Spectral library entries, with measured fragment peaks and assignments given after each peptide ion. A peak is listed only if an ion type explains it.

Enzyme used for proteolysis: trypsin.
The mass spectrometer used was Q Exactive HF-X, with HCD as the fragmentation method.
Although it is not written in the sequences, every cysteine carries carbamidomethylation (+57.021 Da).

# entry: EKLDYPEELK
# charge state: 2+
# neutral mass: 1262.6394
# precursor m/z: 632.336
m/e;Intensity %;annotation
129.104;100;y1-H2O
130.088;12;y1-NH3
147.115;28;y1
201.126;15;int LD-CO
229.121;22;int LD
240.137;75;b2-H2O
258.148;16;b2
260.200;21;y2
353.223;20;b3-H2O
356.150;15;int PEE
371.236;26;b3
468.250;14;b4-H2O
469.237;8;b4-NH3
486.262;8;b4
567.812;15;y9++
615.345;60;y5
623.330;27;precursor-H2O++
778.409;40;y6
893.433;56;y7
1006.522;58;y8
//
Est. probability: 99%

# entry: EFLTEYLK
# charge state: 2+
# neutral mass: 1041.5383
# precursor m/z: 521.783
m/e;Intensity %;annotation
120.083;35;immonium F
129.104;22;y1-H2O
130.088;22;y1-NH3
136.078;14;immonium Y
147.115;43;y1
249.127;61;a2
260.200;26;y2
277.123;15;b2
394.166;25;int TEY
423.266;30;y3
552.310;35;y4
653.359;100;y5
766.444;47;y6
//
Est. probability: 99%

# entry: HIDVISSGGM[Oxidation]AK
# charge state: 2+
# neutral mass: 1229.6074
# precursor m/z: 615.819
m/e;Intensity %;annotation
110.073;70;immonium H
129.104;15;y1-H2O
130.088;7;y1-NH3
147.115;14;y1
223.158;100;a2
251.153;74;b2
348.171;8;b3-H2O
366.182;16;b3
465.252;16;b4
578.335;8;b5
583.820;50;precursor-CH4SO++
589.301;10;y7-CH4SO
653.300;20;y7
702.387;8;y8-CH4SO
766.385;15;y8
865.455;9;y9
916.485;42;y10-CH4SO
980.484;54;y10
1029.570;10;y11-CH4SO
1093.574;13;y11
//
Est. probability: 99%

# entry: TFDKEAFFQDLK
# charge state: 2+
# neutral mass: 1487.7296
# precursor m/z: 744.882
m/e;Intensity %;annotation
120.083;60;immonium F
129.104;88;y1-H2O
130.088;28;y1-NH3
147.115;70;y1
221.132;100;a2
249.127;31;b2
260.200;71;y2
364.155;23;b3
375.229;22;y3
620.821;24;y10++
621.301;24;b5
650.361;25;y5
797.432;24;y6
868.466;47;y7
997.514;56;y8
1240.638;35;y10
//
Est. probability: 99%